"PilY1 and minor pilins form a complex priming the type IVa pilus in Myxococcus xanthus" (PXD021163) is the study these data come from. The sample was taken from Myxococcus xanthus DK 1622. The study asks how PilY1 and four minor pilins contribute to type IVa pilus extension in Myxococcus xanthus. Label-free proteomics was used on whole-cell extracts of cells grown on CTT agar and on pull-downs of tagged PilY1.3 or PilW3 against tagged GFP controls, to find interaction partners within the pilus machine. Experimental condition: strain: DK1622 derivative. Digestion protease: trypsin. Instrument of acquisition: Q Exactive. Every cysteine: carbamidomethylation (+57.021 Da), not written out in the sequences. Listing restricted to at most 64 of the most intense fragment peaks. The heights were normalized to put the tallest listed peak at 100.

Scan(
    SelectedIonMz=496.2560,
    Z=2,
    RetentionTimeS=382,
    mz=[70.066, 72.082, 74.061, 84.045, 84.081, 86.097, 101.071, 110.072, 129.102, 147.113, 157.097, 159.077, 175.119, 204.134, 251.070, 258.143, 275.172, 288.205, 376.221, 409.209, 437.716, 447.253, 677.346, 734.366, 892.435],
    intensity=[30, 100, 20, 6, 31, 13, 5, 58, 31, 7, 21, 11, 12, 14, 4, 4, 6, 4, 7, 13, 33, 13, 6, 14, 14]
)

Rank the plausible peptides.
VGTGTEATAGK
Estimated confidence: confident, 99%

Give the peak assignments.
imm(V) 72.08; y10-18^2 437.72; imm(K-17) 84.08; a2 129.10; b2 157.10; imm(T) 74.06; y10 892.44; y8 734.37; y2 204.13; y9-18^2 409.21; y5 447.25; internal GT 159.08; y4 376.22; y1 147.11; y7 677.35; y3 275.17; imm(E-18) 84.05; b3 258.14

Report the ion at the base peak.
The peak at m/z 72.082 is imm(V): the immonium ion of valine.

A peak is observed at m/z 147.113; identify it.
m/z 147.113 is y1: the last residue (K), charge 1+.